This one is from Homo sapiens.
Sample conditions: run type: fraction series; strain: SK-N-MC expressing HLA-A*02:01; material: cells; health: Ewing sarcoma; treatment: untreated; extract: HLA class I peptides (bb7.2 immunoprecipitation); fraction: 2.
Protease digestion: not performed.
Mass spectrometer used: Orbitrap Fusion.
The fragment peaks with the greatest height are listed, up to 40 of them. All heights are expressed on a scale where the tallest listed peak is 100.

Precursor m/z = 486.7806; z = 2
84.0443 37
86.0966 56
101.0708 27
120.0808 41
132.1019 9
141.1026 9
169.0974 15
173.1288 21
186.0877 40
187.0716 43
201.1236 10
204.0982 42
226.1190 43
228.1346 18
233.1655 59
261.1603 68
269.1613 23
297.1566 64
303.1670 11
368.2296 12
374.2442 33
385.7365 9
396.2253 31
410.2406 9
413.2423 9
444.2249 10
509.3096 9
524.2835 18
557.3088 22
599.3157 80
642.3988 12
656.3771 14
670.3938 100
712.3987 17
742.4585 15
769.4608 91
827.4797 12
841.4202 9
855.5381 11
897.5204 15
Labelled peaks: {"y2 +QG": 204.0982, "y3 +V": 303.1670, "y7": 599.3157, "y8 +L": 712.3987, "b2 +FL": 261.1603, "b3 +L": 374.2442, "b7": 670.3938, "b8 +V": 769.4608, "b9 +Q": 897.5204, "y2-H2O": 186.0877, "y2-NH3": 187.0716, "a2": 233.1655, "a7": 642.3988, "internal-PA-CO": 141.1026, "internal-PA": 169.0974, "internal-PAG": 226.1190, "internal-VQ": 228.1346, "internal-PAGA": 297.1566, "internal-PAGAV": 396.2253, "internal-PAGAVQ": 524.2835, "imm Q-NH3": 84.0443, "imm L/I": 86.0966, "imm Q": 101.0708, "imm F": 120.0808}
Candidate peptides:
#1 FLLPAGAVQG: confident
Chemical formula: C46H73N11O12; Calculated mass: 971.5440 Da; Mass error: +2.7 ppm; Bonds covered: 5 of 9; Taxon: Homo sapiens; Measured neutral mass: 971.547 Da; Order not shown by the fragments: F1-L2, P4-A7